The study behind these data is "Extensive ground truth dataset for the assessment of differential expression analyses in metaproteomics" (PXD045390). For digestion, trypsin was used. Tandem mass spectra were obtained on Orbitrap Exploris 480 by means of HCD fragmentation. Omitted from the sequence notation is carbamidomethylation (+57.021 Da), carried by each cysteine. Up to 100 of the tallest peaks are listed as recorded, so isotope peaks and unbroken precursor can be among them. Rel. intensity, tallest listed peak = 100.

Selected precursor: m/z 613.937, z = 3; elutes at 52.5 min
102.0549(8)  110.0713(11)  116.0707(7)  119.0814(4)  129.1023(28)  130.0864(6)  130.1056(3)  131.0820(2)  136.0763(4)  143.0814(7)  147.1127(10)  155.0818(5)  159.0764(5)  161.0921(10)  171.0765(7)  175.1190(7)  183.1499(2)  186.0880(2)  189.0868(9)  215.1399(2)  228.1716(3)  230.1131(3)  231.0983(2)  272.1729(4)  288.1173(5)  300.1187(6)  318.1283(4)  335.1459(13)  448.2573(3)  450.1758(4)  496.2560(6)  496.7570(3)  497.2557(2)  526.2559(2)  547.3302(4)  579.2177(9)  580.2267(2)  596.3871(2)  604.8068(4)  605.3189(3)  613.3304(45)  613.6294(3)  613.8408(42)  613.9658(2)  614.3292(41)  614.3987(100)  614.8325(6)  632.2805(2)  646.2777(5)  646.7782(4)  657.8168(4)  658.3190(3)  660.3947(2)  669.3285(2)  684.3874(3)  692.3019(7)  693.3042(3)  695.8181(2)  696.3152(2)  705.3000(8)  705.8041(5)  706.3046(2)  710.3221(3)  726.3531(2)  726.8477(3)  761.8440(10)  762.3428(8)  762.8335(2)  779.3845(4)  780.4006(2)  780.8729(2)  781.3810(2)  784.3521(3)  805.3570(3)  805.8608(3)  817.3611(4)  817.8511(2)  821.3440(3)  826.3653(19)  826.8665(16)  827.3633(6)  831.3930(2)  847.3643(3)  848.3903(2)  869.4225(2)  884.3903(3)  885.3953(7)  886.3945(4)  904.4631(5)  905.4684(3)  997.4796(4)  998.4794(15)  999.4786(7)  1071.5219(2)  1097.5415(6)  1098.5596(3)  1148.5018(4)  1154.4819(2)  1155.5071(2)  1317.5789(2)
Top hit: STEISRDETELEDCR
Posterior probability: 99%
Modified residues: only the fixed ones
Calculated monoisotopic mass: 1838.7952 Da
Cleavages seen: 9 of 14
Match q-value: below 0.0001
Observed mass: 1838.789 Da
Residues the ladder does not order: S1-T2, S5-T9
Peak identities: [(102.0549, "imm. E"), (161.0921, "a2"), (171.0765, "b2-H2O"), (175.1190, "y1"), (189.0868, "b2"), (300.1187, "b3-H2O"), (318.1283, "b3"), (335.1459, "y2"), (450.1758, "y3"), (579.2177, "y4"), (692.3019, "y5"), (693.3042, "y5 iso1"), (695.8181, "b12++"), (696.3152, "b12++ iso1"), (705.3000, "y11++"), (705.8041, "y11++ iso1"), (706.3046, "y11++ iso2"), (761.8440, "y12++"), (762.3428, "y12++ iso1"), (817.3611, "y13-H2O++"), (817.8511, "y13-NH3++"), (821.3440, "y6"), (826.3653, "y13++"), (826.8665, "y13++ iso1"), (827.3633, "y13++ iso2"), (1148.5018, "b10")]